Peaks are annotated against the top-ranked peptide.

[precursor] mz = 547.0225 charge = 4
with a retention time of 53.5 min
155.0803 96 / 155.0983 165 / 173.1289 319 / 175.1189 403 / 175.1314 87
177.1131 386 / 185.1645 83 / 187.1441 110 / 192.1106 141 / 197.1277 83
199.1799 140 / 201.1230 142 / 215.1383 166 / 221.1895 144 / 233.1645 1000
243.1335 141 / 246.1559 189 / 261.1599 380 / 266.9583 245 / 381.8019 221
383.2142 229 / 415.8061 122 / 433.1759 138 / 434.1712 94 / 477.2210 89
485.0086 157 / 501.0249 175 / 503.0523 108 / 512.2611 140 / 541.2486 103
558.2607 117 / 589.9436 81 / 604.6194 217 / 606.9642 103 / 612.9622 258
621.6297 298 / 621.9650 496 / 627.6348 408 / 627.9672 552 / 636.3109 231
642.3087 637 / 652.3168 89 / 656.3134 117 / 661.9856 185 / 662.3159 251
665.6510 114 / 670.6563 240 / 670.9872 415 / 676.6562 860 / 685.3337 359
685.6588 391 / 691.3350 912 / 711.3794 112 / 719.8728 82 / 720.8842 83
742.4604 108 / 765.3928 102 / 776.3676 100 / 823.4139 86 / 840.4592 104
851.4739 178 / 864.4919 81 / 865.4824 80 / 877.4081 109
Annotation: a2 233.1645; y17+++ 691.3350; y16+++ 642.3087; b17+++ 670.9872; y1 175.1189; b2 261.1599; y3 383.2142; y15+++ 604.6194; y2 246.1559; y3++ 192.1106; y4 512.2611; y7 877.4081; y6 776.3676
Leading candidate: IFLENVIRDAVTYTEHAR plus a calcium ion in place of two protons (+37.947 Da), site not determined
Match confidence: 0.90

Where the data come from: The sample originates from Nicotiana benthamiana. Sample conditions: material: leaf; treatment: AZD-8055 (TOR inhibitor); dose: 10 µM. enzyme=trypsin. Note that the data were acquired on Q Exactive with HCD fragmentation.